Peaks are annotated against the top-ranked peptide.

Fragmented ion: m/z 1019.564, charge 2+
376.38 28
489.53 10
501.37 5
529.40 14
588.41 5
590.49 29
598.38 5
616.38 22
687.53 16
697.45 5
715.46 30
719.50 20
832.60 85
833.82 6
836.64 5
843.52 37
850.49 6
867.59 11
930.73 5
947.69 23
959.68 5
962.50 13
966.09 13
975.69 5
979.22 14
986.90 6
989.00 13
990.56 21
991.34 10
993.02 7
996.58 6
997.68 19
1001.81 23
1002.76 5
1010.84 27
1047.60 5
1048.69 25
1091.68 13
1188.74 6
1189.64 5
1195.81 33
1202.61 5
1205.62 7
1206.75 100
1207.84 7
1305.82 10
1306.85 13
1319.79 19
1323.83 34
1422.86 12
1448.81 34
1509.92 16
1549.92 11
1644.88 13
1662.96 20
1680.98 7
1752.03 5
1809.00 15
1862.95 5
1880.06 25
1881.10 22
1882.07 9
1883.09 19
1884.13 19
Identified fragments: y1 = 376.38 | y2 = 489.53 | y3 = 590.49 | y4 = 719.50 | y5 = 832.60 | y6 = 947.69 | y7 = 1048.69 | y8 = 1195.81 | y9 = 1323.83 | y10 = 1422.86 | y11 = 1509.92 | y14 = 1752.03 | b4 = 529.40 | b5 = 616.38 | b6 = 715.46 | b7 = 843.52 | b8 = 990.56 | b9 = 1091.68 | b10 = 1206.75 | b11 = 1319.79 | b12 = 1448.81 | b13 = 1549.92 | b14 = 1662.96 | y6-NH3 = 930.73 | y9-H2O = 1305.82 | y9-NH3 = 1306.85 | y14-H2O(2+) = 867.59 | b6-H2O = 697.45 | b10-H2O = 1188.74 | b14-H2O = 1644.88 | a4 = 501.37 | a5 = 588.41 | a6 = 687.53 | precursor-H2O(2+) = 1010.84 | b10 isotope = 1207.84
Possible identities:
#1 (tmt)-GGGQSVQFTDIETLK(tmt): secure
PTMs: a TMT 6/10/11-plex tag on the N-terminus and a TMT 6/10/11-plex tag on K15
Monoisotopic mass: 2037.1148 Da
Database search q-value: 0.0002
Protein: Kinesin-like protein KIF23 (KIF23, Q02241)
Location: 885-899
Taxon: Homo sapiens
Neutral mass: 2037.113 Da
Residues whose order the peaks leave open: G2-Q4

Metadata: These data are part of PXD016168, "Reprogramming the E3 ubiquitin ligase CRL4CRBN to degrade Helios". The material is from Homo sapiens. Proteins were digested with trypsin. Acquisition details: instrument Orbitrap Fusion Lumos, fragmentation CID. Fragments were measured at unit resolution, so match them within 0.5 m/z.